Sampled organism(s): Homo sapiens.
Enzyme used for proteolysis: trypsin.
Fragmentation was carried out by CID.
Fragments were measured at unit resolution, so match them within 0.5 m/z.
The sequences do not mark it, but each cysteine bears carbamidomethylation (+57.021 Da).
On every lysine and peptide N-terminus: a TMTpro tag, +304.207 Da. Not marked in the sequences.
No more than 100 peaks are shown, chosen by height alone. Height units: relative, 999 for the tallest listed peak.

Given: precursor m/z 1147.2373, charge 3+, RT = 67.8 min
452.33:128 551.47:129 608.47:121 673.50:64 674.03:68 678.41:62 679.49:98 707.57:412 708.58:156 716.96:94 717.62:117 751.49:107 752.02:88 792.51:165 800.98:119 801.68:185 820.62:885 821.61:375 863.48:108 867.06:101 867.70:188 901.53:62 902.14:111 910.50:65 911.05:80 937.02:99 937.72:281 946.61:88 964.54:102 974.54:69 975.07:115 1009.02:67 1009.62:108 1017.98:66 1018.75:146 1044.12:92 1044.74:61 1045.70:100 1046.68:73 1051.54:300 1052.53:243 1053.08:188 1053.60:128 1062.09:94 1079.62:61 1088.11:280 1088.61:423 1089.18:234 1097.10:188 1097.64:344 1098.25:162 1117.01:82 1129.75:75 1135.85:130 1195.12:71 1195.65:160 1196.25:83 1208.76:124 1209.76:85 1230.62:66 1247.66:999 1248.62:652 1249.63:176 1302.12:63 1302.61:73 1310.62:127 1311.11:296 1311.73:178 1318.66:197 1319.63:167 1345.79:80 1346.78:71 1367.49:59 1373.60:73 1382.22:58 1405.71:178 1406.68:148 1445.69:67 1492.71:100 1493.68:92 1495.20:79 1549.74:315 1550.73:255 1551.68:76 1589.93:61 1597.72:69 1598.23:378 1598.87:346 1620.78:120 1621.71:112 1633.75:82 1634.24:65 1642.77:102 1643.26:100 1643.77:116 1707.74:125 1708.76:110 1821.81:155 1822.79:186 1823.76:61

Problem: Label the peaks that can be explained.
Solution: 678.41 y6 | 792.51 y7 | 863.48 y8 | 964.54 y9 | 1051.54 y10 | 1247.66 y12 | 1318.66 y13 | 1405.71 y14 | 1492.71 y15 | 1549.74 y16 | 1620.78 y17 | 1707.74 y18 | 1821.81 y19 | 1310.62 y26++ | 1367.49 y27++ | 452.33 b1 | 551.47 b2 | 608.47 b3 | 707.57 b4 | 820.62 b5 | 1045.70 b7 | 1208.76 b8 | 1345.79 b9 | 673.50 b9++ | 716.96 b10++ | 867.06 b13++ | 910.50 b14++ | 974.54 b16++ | 1017.98 b17++ | 1097.10 b19++ | 1195.12 b21++ | 1598.23 b29++ | 1230.62 y12-NH3 | 937.02 b15-H2O++ | 1009.02 b17-H2O++ | 1088.11 b19-H2O++ | 679.49 a4 | 708.58 b4 M+1 | 821.61 b5 M+1 | 1046.68 b7 M+1 | 1052.53 y10 M+1 | 1209.76 b8 M+1 | 1248.62 y12 M+1 | 1319.63 y13 M+1 | 1346.78 b9 M+1 | 1406.68 y14 M+1 | 1493.68 y15 M+1 | 1550.73 y16 M+1 | 1621.71 y17 M+1 | 1708.76 y18 M+1 | 1822.79 y19 M+1

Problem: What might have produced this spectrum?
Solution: FVGVIPQYHSSVNSAGSSAPVSTANSTEDAR
Posterior probability: 99%
Runners-up: none in contention

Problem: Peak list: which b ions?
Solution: b1, b2, b3, b4, b5, b7, b8, b9, b10, b13, b14, b16, b17, b19, b21 and b29.